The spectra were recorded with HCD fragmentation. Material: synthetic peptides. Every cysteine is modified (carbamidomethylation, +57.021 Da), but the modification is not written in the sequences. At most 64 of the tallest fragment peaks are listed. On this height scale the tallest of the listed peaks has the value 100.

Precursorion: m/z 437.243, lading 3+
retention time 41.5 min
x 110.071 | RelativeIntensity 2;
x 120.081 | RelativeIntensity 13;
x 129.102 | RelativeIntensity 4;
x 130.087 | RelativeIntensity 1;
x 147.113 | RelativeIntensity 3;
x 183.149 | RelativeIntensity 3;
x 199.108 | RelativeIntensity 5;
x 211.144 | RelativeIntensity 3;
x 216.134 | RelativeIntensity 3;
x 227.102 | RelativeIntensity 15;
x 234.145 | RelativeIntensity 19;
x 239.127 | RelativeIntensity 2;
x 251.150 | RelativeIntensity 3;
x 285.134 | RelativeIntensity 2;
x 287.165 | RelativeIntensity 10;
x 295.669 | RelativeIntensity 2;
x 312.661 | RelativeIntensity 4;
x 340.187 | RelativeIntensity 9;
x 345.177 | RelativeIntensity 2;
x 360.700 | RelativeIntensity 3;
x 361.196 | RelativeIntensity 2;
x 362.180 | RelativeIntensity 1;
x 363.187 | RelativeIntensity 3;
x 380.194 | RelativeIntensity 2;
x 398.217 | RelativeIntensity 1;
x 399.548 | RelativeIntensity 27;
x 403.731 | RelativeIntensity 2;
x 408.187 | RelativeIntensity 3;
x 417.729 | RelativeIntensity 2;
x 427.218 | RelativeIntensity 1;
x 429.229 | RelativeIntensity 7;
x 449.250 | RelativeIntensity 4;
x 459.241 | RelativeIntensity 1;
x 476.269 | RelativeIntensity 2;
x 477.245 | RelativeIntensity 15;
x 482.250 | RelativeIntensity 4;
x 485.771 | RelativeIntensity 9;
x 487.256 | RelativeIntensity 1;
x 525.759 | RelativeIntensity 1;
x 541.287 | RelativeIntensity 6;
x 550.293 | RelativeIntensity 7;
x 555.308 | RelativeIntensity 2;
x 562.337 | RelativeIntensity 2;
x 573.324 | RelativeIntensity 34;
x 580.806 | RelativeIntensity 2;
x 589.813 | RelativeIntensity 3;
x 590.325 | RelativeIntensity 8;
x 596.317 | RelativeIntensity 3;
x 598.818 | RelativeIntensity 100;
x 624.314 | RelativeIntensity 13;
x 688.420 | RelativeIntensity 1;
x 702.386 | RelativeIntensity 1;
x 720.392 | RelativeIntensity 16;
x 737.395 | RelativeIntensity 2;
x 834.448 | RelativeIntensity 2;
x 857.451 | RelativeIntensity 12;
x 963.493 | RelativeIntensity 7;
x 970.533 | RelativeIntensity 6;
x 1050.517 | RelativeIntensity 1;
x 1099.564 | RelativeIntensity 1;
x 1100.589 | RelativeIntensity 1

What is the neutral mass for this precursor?
Result 1308.707 Da; calc: (m/z − 1.00728) × 3.

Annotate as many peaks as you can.
147.113 is y1 +K | 234.145 is y2 +S | 363.187 is y3 +E | 476.269 is y4 +L | 573.324 is y5 +P | 287.165 is y5^2 | 720.392 is y6 +F | 360.700 is y6^2 | 857.451 is y7 +H | 429.229 is y7^2 | 970.533 is y8 +I | 485.771 is y8^2 | 550.293 is y9^2 +E | 598.818 is y10^2 +P | 399.548 is y10^3 | 211.144 is b2 +IP | 340.187 is b3 +E | 590.325 is b5 +IH | 295.669 is b5^2 | 737.395 is b6 +F | 834.448 is b7 +P | 417.729 is b7^2 | 129.102 is y1-H2O | 130.087 is y1-NH3 | 216.134 is y2-H2O | 345.177 is y3-H2O | 459.241 is y4-NH3 | 555.308 is y5-H2O | 702.386 is y6-H2O | 541.287 is y9-H2O^2 | 589.813 is y10-H2O^2 | 183.149 is a2 | 562.337 is a5 | 199.108 is int PE-CO | 227.102 is int PE | 251.150 is int IH | 285.134 is int HF | 362.180 is int EIH-H2O | 380.194 is int EIH | 398.217 is int IHF | 427.218 is int PLES | 477.245 is int PEIH | 487.256 is int FPLE | 624.314 is int PEIHF | 110.071 is immonium H | 120.081 is immonium F

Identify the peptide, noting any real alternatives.
IPEIHFPLESK, 99%